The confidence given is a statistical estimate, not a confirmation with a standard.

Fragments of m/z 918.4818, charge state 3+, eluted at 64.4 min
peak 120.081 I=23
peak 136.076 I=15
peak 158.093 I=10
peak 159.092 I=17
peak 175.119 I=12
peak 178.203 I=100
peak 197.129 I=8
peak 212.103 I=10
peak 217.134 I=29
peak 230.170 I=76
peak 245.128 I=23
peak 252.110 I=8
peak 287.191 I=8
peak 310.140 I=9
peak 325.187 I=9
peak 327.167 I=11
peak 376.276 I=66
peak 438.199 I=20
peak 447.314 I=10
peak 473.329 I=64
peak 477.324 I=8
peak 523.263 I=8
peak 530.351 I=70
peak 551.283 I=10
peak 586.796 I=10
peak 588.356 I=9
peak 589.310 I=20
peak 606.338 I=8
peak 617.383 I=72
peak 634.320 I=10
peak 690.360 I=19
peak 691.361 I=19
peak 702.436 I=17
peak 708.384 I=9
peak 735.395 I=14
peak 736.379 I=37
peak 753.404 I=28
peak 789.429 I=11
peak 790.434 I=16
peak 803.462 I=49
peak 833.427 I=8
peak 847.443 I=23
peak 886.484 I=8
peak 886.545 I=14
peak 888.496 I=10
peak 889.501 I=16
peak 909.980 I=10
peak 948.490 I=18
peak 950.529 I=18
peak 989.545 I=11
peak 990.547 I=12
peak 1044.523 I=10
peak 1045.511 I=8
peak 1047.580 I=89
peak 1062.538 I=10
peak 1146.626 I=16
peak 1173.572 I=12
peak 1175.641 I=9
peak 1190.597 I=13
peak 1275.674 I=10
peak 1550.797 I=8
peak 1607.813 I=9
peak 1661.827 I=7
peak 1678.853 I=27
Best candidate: QLLHNFPPDQLTSSGAPFWSGPK(+229.16)
ID confidence: 99%
Other contenders: n/a
Elemental formula: C125[13C]4H190N31[15N]O35
Theoretical neutral mass: 2752.4176 Da
Precursor mass error: +2.2 ppm
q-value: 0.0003
Observed mass: 2752.424 Da
Order not fixed by the main ion series: Q1-N5, P7-D9, L11-S14, G15-A16
Marked peaks:
peak 120.081 I=23 = immonium F
peak 136.076 I=15 = ?
peak 158.093 I=10 = ?
peak 159.092 I=17 = immonium W
peak 175.119 I=12 = ?
peak 178.203 I=100 = ?
peak 197.129 I=8 = ?
peak 212.103 I=10 = ?
peak 217.134 I=29 = int(FP-CO)
peak 230.170 I=76 = cleaved tag
peak 245.128 I=23 = int(FP)
peak 252.110 I=8 = int(HN)
peak 287.191 I=8 = ?
peak 310.140 I=9 = int(PPD)
peak 325.187 I=9 = ?
peak 327.167 I=11 = ?
peak 376.276 I=66 = y1
peak 438.199 I=20 = int(PPDQ)
peak 447.314 I=10 = ?
peak 473.329 I=64 = y2
peak 477.324 I=8 = ?
peak 523.263 I=8 = b9-NH3^2+
peak 530.351 I=70 = y3
peak 551.283 I=10 = int(PPDQL)
peak 586.796 I=10 = b10-H2O^2+
peak 588.356 I=9 = ?
peak 589.310 I=20 = b5-NH3
peak 606.338 I=8 = b5
peak 617.383 I=72 = y4
peak 634.320 I=10 = ?
peak 690.360 I=19 = ?
peak 691.361 I=19 = ?
peak 702.436 I=17 = ?
peak 708.384 I=9 = ?
peak 735.395 I=14 = b6-H2O
peak 736.379 I=37 = b6-NH3
peak 753.404 I=28 = b6
peak 789.429 I=11 = ?
peak 790.434 I=16 = ?
peak 803.462 I=49 = y5
peak 833.427 I=8 = b7-NH3
peak 847.443 I=23 = ?
peak 886.484 I=8 = ?
peak 886.545 I=14 = ?
peak 888.496 I=10 = ?
peak 889.501 I=16 = ?
peak 909.980 I=10 = ?
peak 948.490 I=18 = ?
peak 950.529 I=18 = y6
peak 989.545 I=11 = ?
peak 990.547 I=12 = ?
peak 1044.523 I=10 = b9-H2O
peak 1045.511 I=8 = b9-NH3
peak 1047.580 I=89 = y7
peak 1062.538 I=10 = b9
peak 1146.626 I=16 = ?
peak 1173.572 I=12 = b10-NH3
peak 1175.641 I=9 = y9
peak 1190.597 I=13 = b10
peak 1275.674 I=10 = ?
peak 1550.797 I=8 = ?
peak 1607.813 I=9 = ?
peak 1661.827 I=7 = ?
peak 1678.853 I=27 = ?

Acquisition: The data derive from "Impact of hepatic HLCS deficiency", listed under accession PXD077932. The sample derives from Mus musculus. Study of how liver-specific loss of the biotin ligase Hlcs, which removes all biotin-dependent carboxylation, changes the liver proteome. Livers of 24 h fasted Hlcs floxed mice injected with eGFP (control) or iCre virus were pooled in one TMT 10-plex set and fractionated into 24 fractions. Sample conditions: run type: fraction series; material: liver; genotype: Hlcs floxed; time: 24 h fasted; tmt mix: eGFP-injected control and iCre-injected Hlcs liver knockout; fraction: 8. Protein cleavage by trypsin. Spectra were recorded on Orbitrap Fusion Lumos using HCD fragmentation.